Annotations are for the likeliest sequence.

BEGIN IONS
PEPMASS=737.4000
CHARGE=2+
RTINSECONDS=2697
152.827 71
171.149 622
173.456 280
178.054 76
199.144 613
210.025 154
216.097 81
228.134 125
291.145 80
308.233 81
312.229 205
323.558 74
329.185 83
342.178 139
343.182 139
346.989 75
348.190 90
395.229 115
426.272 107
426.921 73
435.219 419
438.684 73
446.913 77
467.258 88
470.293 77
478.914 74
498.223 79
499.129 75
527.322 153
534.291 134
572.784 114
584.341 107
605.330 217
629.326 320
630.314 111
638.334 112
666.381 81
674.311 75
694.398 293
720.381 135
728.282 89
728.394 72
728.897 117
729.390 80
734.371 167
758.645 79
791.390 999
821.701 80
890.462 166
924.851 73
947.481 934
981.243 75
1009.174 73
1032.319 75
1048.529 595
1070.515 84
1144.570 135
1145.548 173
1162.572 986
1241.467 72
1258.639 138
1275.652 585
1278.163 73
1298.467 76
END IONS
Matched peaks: y8 at 791.39; y12 at 1162.57; y10 at 947.48; a2 at 171.15; b2 at 199.14; y11 at 1048.53; y13 at 1275.65; y4 at 435.22; y13-H2O^2 at 629.33; y6 at 605.33; b3 at 312.23; y12-NH3 at 1145.55; y7 at 734.37; y9 at 890.46; b5 at 527.32; y13-NH3 at 1258.64; y12-H2O at 1144.57; y5 at 534.29; internal IN at 228.13; prec-H2O^2 iso1 at 728.90; y12-H2O^2 at 572.78; y13^2 at 638.33; b4 at 426.27; b6 at 584.34; y3 at 348.19; internal INT at 329.19; internal NT at 216.10; b7-NH3 at 666.38; prec-H2O^2 at 728.39
Interpretation: VVINTGVGEAVSNSK, probability 0.99
Mods: none
Calculated monoisotopic mass: 1472.7835 Da
Precursor error: +1.3 ppm
Explained intensity: 72%
Bond coverage: 11 of 14
Protein: Large ribosomal subunit protein uL5 (rplE, Q3ZZL2)
Location: 33-47
Taxon: Dehalococcoides mccartyi
Residues whose order the peaks leave open: N13-K15

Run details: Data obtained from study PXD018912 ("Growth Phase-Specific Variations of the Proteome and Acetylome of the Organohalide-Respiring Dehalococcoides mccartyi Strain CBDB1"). Source species: Dehalococcoides mccartyi CBDB1. Sample details: strain: CBDB1; material: cells; medium: carbonate-buffered synthetic medium with acetate, hydrogen and 1,2,3-trichlorobenzene. The digesting enzyme was trypsin.